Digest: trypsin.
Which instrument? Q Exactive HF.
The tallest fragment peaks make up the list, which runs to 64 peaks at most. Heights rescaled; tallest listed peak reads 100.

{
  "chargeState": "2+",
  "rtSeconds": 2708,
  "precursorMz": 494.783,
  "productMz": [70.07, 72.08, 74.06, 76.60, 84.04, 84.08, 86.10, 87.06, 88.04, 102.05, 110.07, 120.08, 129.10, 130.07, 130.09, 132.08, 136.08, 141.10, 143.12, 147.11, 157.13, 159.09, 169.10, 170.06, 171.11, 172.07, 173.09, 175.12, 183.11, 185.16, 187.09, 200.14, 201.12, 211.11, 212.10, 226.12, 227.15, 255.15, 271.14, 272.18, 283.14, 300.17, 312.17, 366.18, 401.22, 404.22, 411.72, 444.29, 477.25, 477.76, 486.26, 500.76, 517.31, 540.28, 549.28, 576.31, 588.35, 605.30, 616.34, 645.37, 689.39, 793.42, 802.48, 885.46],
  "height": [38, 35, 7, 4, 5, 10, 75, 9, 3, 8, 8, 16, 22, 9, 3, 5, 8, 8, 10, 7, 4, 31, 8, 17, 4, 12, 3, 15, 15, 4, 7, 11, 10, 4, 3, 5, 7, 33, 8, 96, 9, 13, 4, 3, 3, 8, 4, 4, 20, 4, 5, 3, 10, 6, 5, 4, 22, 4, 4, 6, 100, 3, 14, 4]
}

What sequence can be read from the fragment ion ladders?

Precursor m/z = 494.783, charge = 2+, neutral mass = 987.551 Da.

From a start of water plus a proton (19.018), the y ions read from the C-terminal end:
y1 175.12: +156.10 = R
y3 404.22: +229.10 = possibly Q + T
y4 517.31: +113.09 = L/I
y5 588.35: +71.04 = A
y6 689.39: +101.04 = T
y7 802.48: +113.09 = L/I
From: last y ion; to: whole peptide (MH+); difference: 186.08 = W

Start at 1.007 (a proton) and follow the b series from the N-terminus:
b2 300.17: +299.16 = possibly L/I + W
b3 401.22: +101.05 = T

So far the sequence reads WLTAL[229.10 Da]R, with masses in place of the unread parts. L stands for leucine or isoleucine, which have the same mass.

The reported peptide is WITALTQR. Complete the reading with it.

TQ weighs 229.106, for the gap of 229.10.
The whole peptide comes to 987.550 Da, against 987.551 measured.

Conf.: 0.99
Explained peaks: 175.12 [y1], 404.22 [y3], 517.31 [y4], 588.35 [y5], 689.39 [y6], 802.48 [y7], 300.17 [b2], 401.22 [b3], 272.18 [a2], 486.26 [precursor-NH3++], 173.09 [internal TA], 74.06 [immonium T], 84.04 [immonium Q-NH3], 86.10 [immonium L/I], 159.09 [immonium W]